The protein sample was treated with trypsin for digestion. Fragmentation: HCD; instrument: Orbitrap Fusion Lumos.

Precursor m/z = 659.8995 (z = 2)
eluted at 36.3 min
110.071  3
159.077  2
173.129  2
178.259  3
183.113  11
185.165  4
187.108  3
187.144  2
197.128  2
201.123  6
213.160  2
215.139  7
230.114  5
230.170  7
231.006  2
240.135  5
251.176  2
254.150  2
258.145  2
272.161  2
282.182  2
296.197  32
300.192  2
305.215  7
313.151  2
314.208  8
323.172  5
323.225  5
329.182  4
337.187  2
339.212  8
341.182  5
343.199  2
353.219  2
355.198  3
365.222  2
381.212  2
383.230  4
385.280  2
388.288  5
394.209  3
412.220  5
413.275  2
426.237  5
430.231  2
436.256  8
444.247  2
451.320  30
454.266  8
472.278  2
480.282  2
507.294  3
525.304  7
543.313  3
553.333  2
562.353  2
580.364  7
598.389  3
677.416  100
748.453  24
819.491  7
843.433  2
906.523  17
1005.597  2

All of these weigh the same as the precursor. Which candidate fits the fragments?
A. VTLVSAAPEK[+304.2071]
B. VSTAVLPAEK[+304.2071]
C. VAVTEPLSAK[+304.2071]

Select A (VTLVSAAPEK[+304.2071]).

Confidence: 99%
Marked peaks:
677.416 y3
296.197 b3-H2O
451.320 y1
748.453 y4
906.523 y6
183.113 b2-H2O
314.208 b3
305.215 tag ion
580.364 y2
215.139 internal TL
819.491 y5
201.123 b2
240.135 internal AAP
230.114 internal SAA
185.165 internal LV-CO
329.182 internal VSAA
187.108 internal VS
173.129 a2
187.144 internal TL-CO
258.145 internal VSA
1005.597 y7
213.160 internal LV
385.280 a4
300.192 internal LVS
553.333 b6-H2O
197.128 internal TL-H2O
159.077 internal SA
413.275 b4
282.182 internal LVS-H2O
562.353 y2-H2O